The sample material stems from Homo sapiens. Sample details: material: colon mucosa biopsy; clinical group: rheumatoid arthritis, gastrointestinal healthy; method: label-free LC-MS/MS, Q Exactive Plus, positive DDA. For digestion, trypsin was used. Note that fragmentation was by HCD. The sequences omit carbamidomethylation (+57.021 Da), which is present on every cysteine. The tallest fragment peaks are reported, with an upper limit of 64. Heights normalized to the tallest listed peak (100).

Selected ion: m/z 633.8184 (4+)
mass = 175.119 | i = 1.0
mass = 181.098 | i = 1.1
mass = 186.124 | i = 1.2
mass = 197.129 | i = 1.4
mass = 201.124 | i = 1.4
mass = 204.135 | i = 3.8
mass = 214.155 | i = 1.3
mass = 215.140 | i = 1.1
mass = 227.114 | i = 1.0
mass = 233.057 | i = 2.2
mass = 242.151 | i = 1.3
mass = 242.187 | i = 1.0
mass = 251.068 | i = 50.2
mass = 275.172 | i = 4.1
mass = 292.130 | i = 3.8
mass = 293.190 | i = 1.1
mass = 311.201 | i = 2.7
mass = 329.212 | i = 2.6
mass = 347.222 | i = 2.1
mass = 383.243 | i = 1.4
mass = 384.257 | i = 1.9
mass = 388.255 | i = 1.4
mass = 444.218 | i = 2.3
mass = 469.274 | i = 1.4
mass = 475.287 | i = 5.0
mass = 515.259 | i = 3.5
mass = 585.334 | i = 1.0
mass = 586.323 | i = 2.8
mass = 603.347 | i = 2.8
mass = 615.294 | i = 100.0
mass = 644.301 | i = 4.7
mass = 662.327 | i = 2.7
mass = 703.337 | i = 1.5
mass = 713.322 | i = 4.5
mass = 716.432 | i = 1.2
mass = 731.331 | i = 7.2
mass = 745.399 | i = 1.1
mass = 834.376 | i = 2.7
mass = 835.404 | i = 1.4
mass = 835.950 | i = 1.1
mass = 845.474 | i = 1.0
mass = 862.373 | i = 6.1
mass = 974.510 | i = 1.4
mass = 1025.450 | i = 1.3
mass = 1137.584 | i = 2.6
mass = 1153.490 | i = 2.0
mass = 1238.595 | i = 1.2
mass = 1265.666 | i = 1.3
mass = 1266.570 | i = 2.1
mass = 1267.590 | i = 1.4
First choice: SRAEAESMYQIKYEELQSLAGK via the M+1 peak (0.90)
Modified residues: none; Molecular formula: C109H175N29O38S; Intensity explained: 27%; Protein's organism: Homo sapiens; Precursor neutral mass: 2531.244 Da (M+1 peak); Order taken from the database: S1-E4, Y9-Q10, G21-K22
Fragment assignments:
mz,ion
731.331,b(7)
862.373,b(8)
475.287,y(5)
644.301,b(6)
713.322,b(7)-18
275.172,y(3)
204.135,y(2)
515.259,b(5)
603.347,y(6)
586.323,y(6)-17
834.376,a(8)
1137.584,y(10)
444.218,b(4)
1266.570,b(11)
1153.490,b(10)
703.337,a(7)
388.255,y(4)
974.510,y(9)
242.151,LAG internal
1265.666,y(11)
186.124,y(2)-18
716.432,y(7)
745.399,y(13)-17^2
585.334,y(6)-18
227.114,b(2)-17
845.474,y(8)